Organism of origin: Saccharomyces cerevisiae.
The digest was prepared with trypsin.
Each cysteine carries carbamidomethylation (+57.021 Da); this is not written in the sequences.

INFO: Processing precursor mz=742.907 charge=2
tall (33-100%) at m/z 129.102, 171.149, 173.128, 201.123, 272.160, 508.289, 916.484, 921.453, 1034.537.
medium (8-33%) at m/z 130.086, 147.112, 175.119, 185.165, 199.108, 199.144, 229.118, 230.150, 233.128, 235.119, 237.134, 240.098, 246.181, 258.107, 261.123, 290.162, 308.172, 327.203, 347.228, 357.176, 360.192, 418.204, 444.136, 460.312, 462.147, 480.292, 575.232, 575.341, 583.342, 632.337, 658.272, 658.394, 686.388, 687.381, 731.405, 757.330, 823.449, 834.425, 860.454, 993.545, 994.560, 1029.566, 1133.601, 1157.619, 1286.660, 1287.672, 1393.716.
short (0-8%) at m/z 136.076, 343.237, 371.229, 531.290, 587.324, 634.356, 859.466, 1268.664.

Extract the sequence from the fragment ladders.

For the precursor at m/z 742.907 in charge state 2+, the neutral mass is 1483.799 Da.

The y-ion series, read from the C-terminus, with a start of 19.018 (water plus a proton):
y1 175.119: +156.101 = R
y3 418.204: +243.085 = tentatively D + Q, or E + N, or G + W, order unknown
y4 531.290: +113.086 = L/I
y5 632.337: +101.047 = T
y6 731.405: +99.068 = V
y7 859.466: +128.061 = Q
y8 916.484: +57.018 = G
y9 1029.566: +113.082 = L/I
y10 1157.619: +128.053 = Q
y11 1286.660: +129.041 = E
What is left from the last y ion to MH+: 198.15 = a mass that would fit V + V

That gives [198.15 Da]EQLGQVTL[243.085 Da]R; these steps do not settle the rest. I and L are not distinguished.

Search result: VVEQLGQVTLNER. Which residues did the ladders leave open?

The gap of 198.15 is VV, calculated 198.137.
The gap of 243.085 is NE, calculated 243.086.
Calculated mass 1483.799 Da; observed 1483.799 Da.

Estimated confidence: 99%
Explained peaks: {"916.484": "y8", "171.149": "a2", "1029.566": "y9", "632.337": "y5", "199.144": "b2", "1287.672": "y11 M+1", "731.405": "y6", "1286.660": "y11", "175.119": "y1", "1157.619": "y10", "418.204": "y3", "859.466": "y7", "531.290": "y4", "1268.664": "y11-H2O"}